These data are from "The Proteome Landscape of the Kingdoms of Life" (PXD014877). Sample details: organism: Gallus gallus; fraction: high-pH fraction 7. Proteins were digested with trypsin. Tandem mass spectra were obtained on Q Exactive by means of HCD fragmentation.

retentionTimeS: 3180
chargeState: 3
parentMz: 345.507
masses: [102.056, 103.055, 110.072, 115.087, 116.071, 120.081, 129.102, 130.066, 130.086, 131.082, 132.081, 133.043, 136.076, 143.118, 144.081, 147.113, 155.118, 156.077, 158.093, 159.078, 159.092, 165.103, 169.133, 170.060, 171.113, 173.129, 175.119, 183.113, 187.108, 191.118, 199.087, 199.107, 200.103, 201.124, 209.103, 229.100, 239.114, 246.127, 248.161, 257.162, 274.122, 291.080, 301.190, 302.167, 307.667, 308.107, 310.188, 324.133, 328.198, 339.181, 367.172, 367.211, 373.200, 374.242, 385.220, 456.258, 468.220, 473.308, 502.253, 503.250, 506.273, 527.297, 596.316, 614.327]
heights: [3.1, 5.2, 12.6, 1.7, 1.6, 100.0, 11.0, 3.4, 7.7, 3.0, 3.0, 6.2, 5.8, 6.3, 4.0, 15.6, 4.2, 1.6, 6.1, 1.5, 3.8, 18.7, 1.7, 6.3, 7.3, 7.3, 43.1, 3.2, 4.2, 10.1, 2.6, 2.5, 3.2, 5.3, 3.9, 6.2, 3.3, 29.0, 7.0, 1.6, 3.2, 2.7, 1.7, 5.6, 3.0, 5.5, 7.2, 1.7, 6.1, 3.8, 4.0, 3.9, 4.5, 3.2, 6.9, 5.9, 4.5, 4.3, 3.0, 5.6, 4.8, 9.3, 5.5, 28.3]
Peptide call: FC[+57.0215]LSAAHTK
Confidence: probable
Other possibilities: FC[+57.0215]ISAAHTK (outside chance)
The sequence fits with Ile and with Leu.
Calculated monoisotopic mass: 1033.5015 Da
Peak labels for the first candidate: imm(H) = 110.072 | y2-NH3²⁺ = 116.071 | imm(F) = 120.081 | y1-H2O = 129.102 | y1-NH3 = 130.086 | int SA-CO = 131.082 | imm(C(cam)) = 133.043 | y1 = 147.113 | int SA = 159.078 | int LS-CO = 173.129 | int LS-H2O = 183.113 | int LS = 201.124 | int AH = 209.103 | int HT = 239.114 | int C[+57.0215]L-CO = 246.127 | y2 = 248.161 | int C[+57.0215]L = 274.122 | y6²⁺ = 307.667 | b2 = 308.107 | int SAAH = 367.172 | y3-H2O = 367.211 | y3 = 385.220 | y4 = 456.258 | y5 = 527.297 | y6-H2O = 596.316 | y6 = 614.327